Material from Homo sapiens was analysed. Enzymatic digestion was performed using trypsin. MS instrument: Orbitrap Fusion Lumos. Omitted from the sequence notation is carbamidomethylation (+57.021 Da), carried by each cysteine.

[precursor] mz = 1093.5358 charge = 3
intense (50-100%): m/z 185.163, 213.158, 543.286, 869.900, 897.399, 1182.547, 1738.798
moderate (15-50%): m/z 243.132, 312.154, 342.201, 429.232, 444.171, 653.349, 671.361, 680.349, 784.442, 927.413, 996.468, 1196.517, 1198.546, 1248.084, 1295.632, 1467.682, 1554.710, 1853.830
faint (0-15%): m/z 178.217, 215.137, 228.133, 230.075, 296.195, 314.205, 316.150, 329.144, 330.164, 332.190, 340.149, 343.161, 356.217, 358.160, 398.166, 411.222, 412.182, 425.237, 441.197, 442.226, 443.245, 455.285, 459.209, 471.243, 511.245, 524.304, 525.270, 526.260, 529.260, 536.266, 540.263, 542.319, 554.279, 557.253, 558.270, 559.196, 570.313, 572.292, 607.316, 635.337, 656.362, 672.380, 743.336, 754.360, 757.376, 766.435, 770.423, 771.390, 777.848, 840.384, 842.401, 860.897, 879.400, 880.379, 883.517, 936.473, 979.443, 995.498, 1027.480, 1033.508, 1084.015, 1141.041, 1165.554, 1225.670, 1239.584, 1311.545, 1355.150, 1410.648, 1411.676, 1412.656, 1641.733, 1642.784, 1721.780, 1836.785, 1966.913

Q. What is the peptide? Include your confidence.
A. VLELDTLVDNLSIDPSSGDIWVGCHPNGQK
Certainty: high, 99%

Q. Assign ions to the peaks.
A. {"185.163": "a2", "213.158": "b2", "215.137": "internal-TL", "228.133": "internal-NL", "230.075": "internal-DN", "243.132": "internal-LE", "312.154": "internal-LDT-H2O", "314.205": "a3", "316.150": "internal-SID", "329.144": "internal-VDN", "330.164": "internal-LDT", "332.190": "y3", "340.149": "internal-ELD-H2O", "342.201": "b3", "343.161": "internal-DNL", "356.217": "internal-LEL", "358.160": "internal-ELD", "412.182": "y7-NH3++", "429.232": "internal-DTLV", "442.226": "internal-LVDN", "444.171": "internal-PSSGD", "455.285": "b4", "459.209": "internal-ELDT", "471.243": "internal-LELD", "526.260": "y5-NH3", "542.319": "a5", "543.286": "y5", "557.253": "internal-PSSGDI", "570.313": "b5", "653.349": "b6-H2O", "671.361": "b6", "680.349": "y6", "766.435": "b7-H2O", "777.848": "y14++", "784.442": "b7", "840.384": "y7", "860.897": "y16-H2O++", "869.900": "y16++", "880.379": "y8-NH3", "883.517": "b8", "897.399": "y8", "927.413": "y17++", "979.443": "y9-NH3", "996.468": "y9", "1027.480": "y19++", "1084.015": "y20++", "1141.041": "y21++", "1182.547": "y10", "1198.546": "y22++", "1225.670": "b11", "1239.584": "y23-NH3++", "1248.084": "y23++", "1295.632": "y11", "1355.150": "y25++", "1410.648": "y12", "1412.656": "y26++", "1467.682": "y13", "1554.710": "y14", "1641.733": "y15", "1721.780": "y16-NH3", "1738.798": "y16", "1836.785": "y17-NH3", "1853.830": "y17", "1966.913": "y18"}